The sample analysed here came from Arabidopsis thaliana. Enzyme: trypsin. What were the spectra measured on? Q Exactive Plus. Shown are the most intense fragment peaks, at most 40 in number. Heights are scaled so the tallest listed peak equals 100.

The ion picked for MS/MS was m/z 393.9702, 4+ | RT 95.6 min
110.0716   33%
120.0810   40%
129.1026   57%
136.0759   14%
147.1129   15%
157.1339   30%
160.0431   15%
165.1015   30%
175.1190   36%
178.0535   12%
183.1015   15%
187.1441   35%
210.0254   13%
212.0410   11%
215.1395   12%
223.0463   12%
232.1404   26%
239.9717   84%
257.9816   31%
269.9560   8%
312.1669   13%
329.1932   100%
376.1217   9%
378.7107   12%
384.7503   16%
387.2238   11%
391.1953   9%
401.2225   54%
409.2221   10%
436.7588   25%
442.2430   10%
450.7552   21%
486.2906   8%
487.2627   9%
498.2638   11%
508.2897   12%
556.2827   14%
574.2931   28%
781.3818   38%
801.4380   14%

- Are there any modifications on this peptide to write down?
  No.

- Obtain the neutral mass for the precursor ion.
  1571.852 Da, i.e. (m/z − 1.00728) × 4.

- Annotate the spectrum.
  - 175.1190: y1 +R
- 232.1404: y2 +G
- 329.1932: y3 +P
- 165.1015: y3^2
- 487.2627: y5 +GT
- 574.2931: y6 +S
- 508.2897: b4
- 801.4380: b7 +GVH
- 401.2225: b7^2
- 450.7552: b8^2 +V
- 312.1669: y3-NH3
- 556.2827: y6-H2O
- 442.2430: b8-NH3^2
- 110.0716: imm H

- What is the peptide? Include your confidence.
  KLEHGVHVVSGTPGR, 99%

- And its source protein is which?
  Eukaryotic initiation factor 4A-III homolog (EIF4A3, Q94A52), residues 149 to 163 (other genes whose proteins hold it: 5).

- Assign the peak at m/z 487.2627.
  Ion y5 is the peak at m/z 487.2627: the last 5 residues (GTPGR), charge 1+.

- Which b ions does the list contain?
  b4, b7 and b8.